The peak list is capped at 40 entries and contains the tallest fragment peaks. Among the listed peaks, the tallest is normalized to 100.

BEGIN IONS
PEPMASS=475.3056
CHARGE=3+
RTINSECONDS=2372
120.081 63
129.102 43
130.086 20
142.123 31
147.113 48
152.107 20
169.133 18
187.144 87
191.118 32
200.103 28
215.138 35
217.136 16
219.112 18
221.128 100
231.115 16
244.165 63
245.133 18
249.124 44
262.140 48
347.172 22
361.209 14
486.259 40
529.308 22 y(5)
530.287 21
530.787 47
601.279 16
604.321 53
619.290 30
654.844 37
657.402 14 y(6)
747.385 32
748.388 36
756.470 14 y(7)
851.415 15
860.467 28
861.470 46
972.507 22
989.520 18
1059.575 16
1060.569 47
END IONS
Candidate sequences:
1. IQLTVLVKPSGIR (prob. 90%)
Modifications: none
Elemental formula: C65H118N18O17
Mass error: +1.9 ppm
Explained intensity: 4%
Bonds covered: 3 of 12
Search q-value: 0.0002
Source protein: Coxsackievirus and adenovirus receptor homolog (CXADR, Q8WMV3)
Precursor neutral mass: 1422.895 Da
Residues the ladder does not order: I1-L6, P9-R13
Another precursor seems to contribute: LTFAQLKEEVDK, 3+, precursor 474.26. Ions: y(1) 147.11, b(2) 215.14, y(2) 262.14, y(3) 361.21, y(5) 619.29, y(6) 747.39, y(7) 860.47, y(9) 1059.58, b(9) 1060.57

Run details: The biological material was derived from Bos taurus. Sample conditions: strain: Holstein; material: rumen epithelium. The enzyme used for digestion was trypsin. Instrument used: Q Exactive HF. Fragmentation used: HCD.